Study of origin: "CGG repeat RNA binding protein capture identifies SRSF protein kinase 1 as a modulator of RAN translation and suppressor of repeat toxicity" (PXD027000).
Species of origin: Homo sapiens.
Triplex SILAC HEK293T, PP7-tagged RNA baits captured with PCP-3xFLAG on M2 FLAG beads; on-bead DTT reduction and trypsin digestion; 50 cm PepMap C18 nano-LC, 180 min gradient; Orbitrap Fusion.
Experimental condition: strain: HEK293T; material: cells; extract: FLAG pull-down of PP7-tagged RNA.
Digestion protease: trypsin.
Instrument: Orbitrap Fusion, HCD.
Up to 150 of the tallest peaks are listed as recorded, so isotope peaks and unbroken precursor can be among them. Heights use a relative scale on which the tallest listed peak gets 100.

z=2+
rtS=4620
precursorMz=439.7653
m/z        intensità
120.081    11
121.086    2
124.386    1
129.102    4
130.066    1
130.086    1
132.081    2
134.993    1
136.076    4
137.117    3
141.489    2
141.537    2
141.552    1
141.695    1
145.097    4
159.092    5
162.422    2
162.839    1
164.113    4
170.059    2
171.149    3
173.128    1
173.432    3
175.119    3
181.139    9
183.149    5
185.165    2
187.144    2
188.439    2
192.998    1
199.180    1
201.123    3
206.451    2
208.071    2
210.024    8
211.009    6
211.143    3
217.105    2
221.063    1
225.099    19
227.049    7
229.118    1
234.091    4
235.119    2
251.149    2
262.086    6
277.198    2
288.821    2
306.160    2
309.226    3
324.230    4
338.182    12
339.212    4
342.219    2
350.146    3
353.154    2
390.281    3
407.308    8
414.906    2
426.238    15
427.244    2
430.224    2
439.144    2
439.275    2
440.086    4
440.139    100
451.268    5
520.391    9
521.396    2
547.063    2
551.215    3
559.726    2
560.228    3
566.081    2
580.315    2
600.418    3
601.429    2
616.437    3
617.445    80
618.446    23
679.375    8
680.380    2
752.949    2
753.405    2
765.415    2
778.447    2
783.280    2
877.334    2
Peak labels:
y1	181.139
y3	407.308
y4	520.391
y5	617.445
y5++	309.226
b2	262.086
y1-NH3	164.113
y2-NH3	277.198
y3-NH3	390.281
y5-NH3	600.418
a2	234.091
internal-PLL	324.230
y4 iso1	521.396
y5 iso1	618.446
Best hit: TC(cam)PLLLR(+6)
Confidence: 0.95
Modified residues: carbamidomethylation on C2 and a heavy SILAC label on R7
Monoisotopic mass: 877.5151 Da
Error: +1.1 ppm
Share of listed intensity explained: 32%
Cleavages seen: 4 of 6
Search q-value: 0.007
Protein match: Histone deacetylase complex subunit SAP18 (SAP18, O00422)
Organism: Homo sapiens
Order taken from the database: T1-C2